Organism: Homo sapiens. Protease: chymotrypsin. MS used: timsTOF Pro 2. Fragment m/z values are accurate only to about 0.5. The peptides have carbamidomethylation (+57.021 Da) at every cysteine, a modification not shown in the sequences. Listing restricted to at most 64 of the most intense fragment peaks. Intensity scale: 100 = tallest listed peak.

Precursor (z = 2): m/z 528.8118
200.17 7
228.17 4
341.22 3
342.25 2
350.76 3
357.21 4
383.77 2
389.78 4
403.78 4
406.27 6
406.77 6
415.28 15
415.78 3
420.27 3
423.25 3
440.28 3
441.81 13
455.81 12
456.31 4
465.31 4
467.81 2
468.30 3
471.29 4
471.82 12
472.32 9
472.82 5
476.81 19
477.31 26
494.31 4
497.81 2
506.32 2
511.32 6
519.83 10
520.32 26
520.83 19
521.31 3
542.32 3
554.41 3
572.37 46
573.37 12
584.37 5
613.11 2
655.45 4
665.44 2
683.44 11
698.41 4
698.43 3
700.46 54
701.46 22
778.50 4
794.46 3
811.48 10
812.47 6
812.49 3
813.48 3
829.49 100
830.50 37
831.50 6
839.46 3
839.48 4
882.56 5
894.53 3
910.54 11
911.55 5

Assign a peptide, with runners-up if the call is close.
- NIEKGRLVQ | 0.99

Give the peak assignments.
200.17 a(2), 341.22 y(3)-H2O, 350.76 y(6)^2+, 357.21 b(3), 415.28 y(7)^2+, 455.81 b(8)^2+, 468.30 b(4)-NH3, 471.82 y(8)^2+, 519.83 p-H2O^2+, 542.32 b(5), 572.37 y(5), 573.37 y(5) 13C, 683.44 y(6)-NH3, 698.41 b(6), 700.46 y(6), 701.46 y(6) 13C, 794.46 b(7)-NH3, 811.48 b(7), 829.49 y(7), 830.50 y(7) 13C, 882.56 a(8), 910.54 b(8), 911.55 b(8) 13C

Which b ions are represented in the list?
b3, b5, b6, b7 and b8.

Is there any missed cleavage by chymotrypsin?
Missed cleavages: 1; C-terminal to L7.